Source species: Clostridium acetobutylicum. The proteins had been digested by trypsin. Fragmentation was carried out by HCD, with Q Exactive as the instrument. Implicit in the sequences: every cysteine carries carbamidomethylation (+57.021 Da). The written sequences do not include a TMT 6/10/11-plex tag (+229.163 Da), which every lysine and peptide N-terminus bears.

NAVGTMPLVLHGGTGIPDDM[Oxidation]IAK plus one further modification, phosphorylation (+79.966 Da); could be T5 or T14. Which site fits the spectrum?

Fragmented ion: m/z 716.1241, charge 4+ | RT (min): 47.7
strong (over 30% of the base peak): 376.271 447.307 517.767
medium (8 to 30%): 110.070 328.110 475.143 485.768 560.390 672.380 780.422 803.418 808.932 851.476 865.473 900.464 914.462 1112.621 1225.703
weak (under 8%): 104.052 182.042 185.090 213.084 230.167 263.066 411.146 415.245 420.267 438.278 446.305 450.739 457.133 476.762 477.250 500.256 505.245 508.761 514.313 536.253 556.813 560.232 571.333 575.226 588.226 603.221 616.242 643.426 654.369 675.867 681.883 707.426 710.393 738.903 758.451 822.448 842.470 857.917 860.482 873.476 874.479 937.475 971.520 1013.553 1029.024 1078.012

With the modification at T14, the peptide reads NAVGTMPLVLHGGT[Phospho]GIPDDM[Oxidation]IAK. T14, not T5, is consistent with b6 at 803.418, b7 at 900.464 and b10 at 1225.703.

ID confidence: confident, 99%
Fragment assignments:
447.307 → y2
517.767 → y7^2
376.271 → y1
328.110 → internal PDD
560.390 → y3
808.932 → b15-H3PO4^2
475.143 → internal PDDM[Oxidation]
900.464 → b7
914.462 → b16^2
865.473 → b16-H3PO4^2
780.422 → b14-H3PO4^2
803.418 → b6
110.070 → imm H
1225.703 → b10
485.768 → y7-CH4SO^2
1112.621 → b9
672.380 → b5
213.084 → internal PD
230.167 → intact tag
681.883 → b11^2
514.313 → b3
1013.553 → b8
710.393 → b12^2
738.903 → b13^2
415.245 → b2
263.066 → internal DM[Oxidation]
1029.024 → b19-H3PO4^2
508.761 → y7-H2O^2
588.226 → internal PDDM[Oxidation]I
857.917 → b15^2
185.090 → internal PD-CO
874.479 → y6-CH4SO 13C
643.426 → y4-CH4SO
873.476 → y6-CH4SO
937.475 → y6
758.451 → y5-CH4SO
707.426 → y4
104.052 → imm M
822.448 → y5
571.333 → b4
1078.012 → b19^2
654.369 → b5-H2O
971.520 → b18-H3PO4^2